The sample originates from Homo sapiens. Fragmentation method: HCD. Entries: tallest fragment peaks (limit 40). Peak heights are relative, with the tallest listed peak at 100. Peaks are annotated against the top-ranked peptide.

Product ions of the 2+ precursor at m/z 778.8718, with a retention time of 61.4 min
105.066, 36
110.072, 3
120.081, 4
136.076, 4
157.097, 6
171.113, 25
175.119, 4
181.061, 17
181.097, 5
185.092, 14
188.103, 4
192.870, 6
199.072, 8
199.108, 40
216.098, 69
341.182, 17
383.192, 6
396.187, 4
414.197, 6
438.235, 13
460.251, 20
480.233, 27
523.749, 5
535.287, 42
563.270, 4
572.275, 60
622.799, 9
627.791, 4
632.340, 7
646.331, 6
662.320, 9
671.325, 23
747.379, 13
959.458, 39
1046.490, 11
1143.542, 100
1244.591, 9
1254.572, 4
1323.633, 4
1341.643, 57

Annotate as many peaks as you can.
157.097 is internal PS-CO, 171.113 is internal PT-CO, 175.119 is y1, 181.097 is internal PT-H2O, 185.092 is internal PS, 188.103 is a2, 199.072 is b2-NH3, 199.108 is internal PT, 216.098 is b2, 383.192 is internal PTPS, 396.187 is b4-H2O, 414.197 is b4, 460.251 is y4, 480.233 is y8^2, 523.749 is y9^2, 563.270 is y10-H2O^2, 572.275 is y10^2, 622.799 is y11^2, 646.331 is y5, 662.320 is y12-H2O^2, 671.325 is y12^2, 747.379 is y6, 959.458 is y8, 1046.490 is y9, 1143.542 is y10, 1244.591 is y11, 1323.633 is y12-H2O, 1341.643 is y12

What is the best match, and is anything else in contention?
SQPTPSPDTWPTSR (99%)